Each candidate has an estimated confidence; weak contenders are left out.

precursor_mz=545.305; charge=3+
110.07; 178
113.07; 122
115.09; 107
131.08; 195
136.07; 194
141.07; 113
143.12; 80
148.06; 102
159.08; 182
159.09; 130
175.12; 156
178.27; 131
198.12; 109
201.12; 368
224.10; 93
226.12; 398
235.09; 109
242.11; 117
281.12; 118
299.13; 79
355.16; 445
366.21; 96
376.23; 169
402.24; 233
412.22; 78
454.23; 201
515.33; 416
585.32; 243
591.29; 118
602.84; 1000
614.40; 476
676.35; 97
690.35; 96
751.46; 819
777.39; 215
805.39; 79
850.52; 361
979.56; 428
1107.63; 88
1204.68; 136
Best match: GTTGLPQEVHVLNLR, confident
Mods: none; Formula: C71H120N22O22; Cleavages seen: 9 of 14; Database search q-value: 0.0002; Source protein: Transforming growth factor beta receptor type 3 (TGFBR3, Q03167); Position in protein: 56-70; Residues the ladder does not order: G1-T2, T3-L5, L12-L14
Peak labels: [(110.07, "imm. H"), (131.08, "a2"), (141.07, "b2-H2O"), (159.08, "b2"), (175.12, "y1"), (198.12, "int. PQ-CO"), (226.12, "int. PQ"), (242.11, "b3-H2O"), (299.13, "b4-H2O"), (355.16, "int. PQE"), (376.23, "y6^2"), (412.22, "b5-H2O"), (454.23, "int. PQEV"), (515.33, "y4"), (591.29, "int. PQEVH"), (602.84, "y10^2"), (614.40, "y5"), (690.35, "int. PQEVHV"), (751.46, "y6"), (850.52, "y7"), (979.56, "y8"), (1107.63, "y9"), (1204.68, "y10")]

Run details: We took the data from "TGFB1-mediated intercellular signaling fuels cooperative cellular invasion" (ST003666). Biological source: Homo sapiens. Sample details: material: conditioned medium; strain: leader subpopulation. The protease here was trypsin. Instrument: Thermo Orbitrap Fusion Lumos Tribrid; fragmentation: HCD.